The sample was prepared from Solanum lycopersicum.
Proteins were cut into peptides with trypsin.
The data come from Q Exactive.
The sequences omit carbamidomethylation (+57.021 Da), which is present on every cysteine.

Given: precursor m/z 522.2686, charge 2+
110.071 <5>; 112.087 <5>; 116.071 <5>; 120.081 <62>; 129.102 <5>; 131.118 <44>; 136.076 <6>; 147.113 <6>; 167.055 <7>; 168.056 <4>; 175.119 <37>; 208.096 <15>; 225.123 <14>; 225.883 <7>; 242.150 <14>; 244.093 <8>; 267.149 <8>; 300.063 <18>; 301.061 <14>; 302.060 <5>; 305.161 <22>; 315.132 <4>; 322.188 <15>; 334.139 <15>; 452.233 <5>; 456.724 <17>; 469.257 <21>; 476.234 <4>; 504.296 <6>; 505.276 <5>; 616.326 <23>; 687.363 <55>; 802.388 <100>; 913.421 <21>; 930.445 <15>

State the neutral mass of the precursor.
Computed: 1042.523 Da. Method: (m/z − 1.00728) × 2.

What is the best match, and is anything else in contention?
{"LQDAFFFR": 0.99}

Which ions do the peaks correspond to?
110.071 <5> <?>; 112.087 <5> <immonium R-NH3>; 116.071 <5> <?>; 120.081 <62> <immonium F>; 129.102 <5> <?>; 131.118 <44> <?>; 136.076 <6> <?>; 147.113 <6> <?>; 167.055 <7> <?>; 168.056 <4> <?>; 175.119 <37> <y1>; 208.096 <15> <?>; 225.123 <14> <b2-NH3>; 225.883 <7> <?>; 242.150 <14> <b2>; 244.093 <8> <internal QD>; 267.149 <8> <?>; 300.063 <18> <?>; 301.061 <14> <?>; 302.060 <5> <?>; 305.161 <22> <y2-NH3>; 315.132 <4> <internal QDA>; 322.188 <15> <y2>; 334.139 <15> <internal DAF>; 452.233 <5> <y3-NH3>; 456.724 <17> <y7-H2O(2+)>; 469.257 <21> <y3>; 476.234 <4> <?>; 504.296 <6> <?>; 505.276 <5> <?>; 616.326 <23> <y4>; 687.363 <55> <y5>; 802.388 <100> <y6>; 913.421 <21> <y7-NH3>; 930.445 <15> <y7>

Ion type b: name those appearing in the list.
b2.

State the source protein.
Pentacotripeptide-repeat region of PRORP domain-containing protein (LOC101251825, A0A3Q7FF67), residues 90 to 97.

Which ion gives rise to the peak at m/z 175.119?
m/z 175.119 represents y1, namely the last residue (R), charge 1+.

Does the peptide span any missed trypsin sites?
None present.